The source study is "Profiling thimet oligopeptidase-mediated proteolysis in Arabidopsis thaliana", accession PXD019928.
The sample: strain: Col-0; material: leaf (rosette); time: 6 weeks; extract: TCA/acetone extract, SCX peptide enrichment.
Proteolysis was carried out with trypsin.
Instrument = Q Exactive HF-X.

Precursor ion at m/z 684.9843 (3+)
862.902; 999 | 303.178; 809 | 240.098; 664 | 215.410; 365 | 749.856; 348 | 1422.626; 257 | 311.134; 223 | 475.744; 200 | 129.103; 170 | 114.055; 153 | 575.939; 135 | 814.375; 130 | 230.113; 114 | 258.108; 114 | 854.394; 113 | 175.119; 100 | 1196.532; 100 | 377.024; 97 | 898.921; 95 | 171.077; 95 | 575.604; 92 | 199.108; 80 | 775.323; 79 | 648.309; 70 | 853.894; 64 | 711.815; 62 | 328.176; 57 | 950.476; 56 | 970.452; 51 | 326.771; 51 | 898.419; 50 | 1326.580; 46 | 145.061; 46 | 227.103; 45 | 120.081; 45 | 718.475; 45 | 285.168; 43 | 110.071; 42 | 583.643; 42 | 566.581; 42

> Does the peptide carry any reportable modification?
Yes. Modification list: acetylation on the N-terminus.

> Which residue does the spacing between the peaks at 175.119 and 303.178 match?
The match is glutamine (Q): gap 128.059, residue mass 128.059.

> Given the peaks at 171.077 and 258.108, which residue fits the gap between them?
Between the peaks lies a gap of 87.031, matching serine (S), for which the residue mass is 87.032.

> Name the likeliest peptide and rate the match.
[+42.0106]-AGSAPEGTQFDTRQFDQR
Conf.: 99%

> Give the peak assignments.
175.119 (y(1)), 303.178 (y(2)), 950.476 (y(7)), 475.744 (y(7) 2+), 749.856 (y(12) 2+), 814.375 (y(13) 2+), 862.902 (y(14) 2+), 898.419 (y(15) 2+), 970.452 (y(17) 2+), 114.055 (b(1)), 171.077 (b(2)), 258.108 (b(3)), 285.168 (y(2)-H2O), 853.894 (y(14)-H2O 2+), 854.394 (y(14)-NH3 2+), 240.098 (b(3)-H2O), 311.134 (b(4)-H2O), 230.113 (a(3)), 145.061 (int. GS), 199.108 (int. PE-CO), 227.103 (int. PE), 120.081 (imm F), 898.921 (y(15) 2+ isotope)

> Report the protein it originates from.
Eukaryotic initiation factor 4A-2 (TIF4A-2, P41377), residues 2 to 19; the same sequence is also encoded elsewhere (other genes: 1).

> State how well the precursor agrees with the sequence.
The mass error is +0.7 ppm, as the calculated m/z is 684.9838.

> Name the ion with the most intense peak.
The ion y(14) 2+ accounts for m/z 862.902: the last 14 residues (PEGTQFDTRQFDQR), charge 2+.

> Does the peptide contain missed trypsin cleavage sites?
The peptide has 1, after R13.